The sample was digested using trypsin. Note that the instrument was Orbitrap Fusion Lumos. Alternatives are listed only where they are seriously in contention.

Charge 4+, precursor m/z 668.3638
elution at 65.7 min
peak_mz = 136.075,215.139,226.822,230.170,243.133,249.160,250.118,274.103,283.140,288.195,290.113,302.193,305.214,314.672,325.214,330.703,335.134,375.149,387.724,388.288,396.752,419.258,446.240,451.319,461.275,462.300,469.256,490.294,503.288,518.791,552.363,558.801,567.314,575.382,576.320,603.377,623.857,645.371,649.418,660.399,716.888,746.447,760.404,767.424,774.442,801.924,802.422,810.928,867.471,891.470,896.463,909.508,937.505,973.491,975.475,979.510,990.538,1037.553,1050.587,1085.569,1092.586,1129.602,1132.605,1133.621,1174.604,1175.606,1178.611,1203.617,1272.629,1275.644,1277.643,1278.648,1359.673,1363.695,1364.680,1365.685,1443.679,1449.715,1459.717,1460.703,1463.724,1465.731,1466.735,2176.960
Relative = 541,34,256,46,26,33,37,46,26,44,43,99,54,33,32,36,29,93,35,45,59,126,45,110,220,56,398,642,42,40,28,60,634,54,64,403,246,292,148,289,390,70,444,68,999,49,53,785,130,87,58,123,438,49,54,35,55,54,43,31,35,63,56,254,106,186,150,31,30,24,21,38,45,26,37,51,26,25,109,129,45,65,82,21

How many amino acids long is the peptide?
19 residues.

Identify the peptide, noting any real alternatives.
[+304.2071]-NAIGNYITSGELPDENARK[+304.2071], 99%

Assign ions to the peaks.
| m/z | ion |
|---|---|
| 136.08 | imm Y |
| 215.14 | int. IT |
| 226.82 | y3^3 |
| 243.13 | int. EL |
| 274.10 | int. SGE |
| 305.21 | intact tag |
| 335.13 | int. GNY |
| 375.15 | int. TSGE |
| 396.75 | y4^2 |
| 419.26 | b1 |
| 451.32 | y1 |
| 461.28 | y5^2 |
| 462.30 | a2 |
| 490.29 | b2 |
| 518.79 | y6^2 |
| 558.80 | y7-NH3^2 |
| 567.31 | y7^2 |
| 575.38 | a3 |
| 603.38 | b3 |
| 623.86 | y8^2 |
| 660.40 | b4 |
| 716.89 | y10^2 |
| 746.45 | a5 |
| 760.40 | y11^2 |
| 774.44 | b5 |
| 801.92 | y12-H2O^2 |
| 802.42 | y12-NH3^2 |
| 810.93 | y12^2 |
| 867.47 | y13^2 |
| 909.51 | a6 |
| 937.51 | b6 |
| 1050.59 | b7 |
| 1133.62 | y7 |

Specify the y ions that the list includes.
y1, y3, y4, y5, y6, y7, y8, y10, y11, y12 and y13.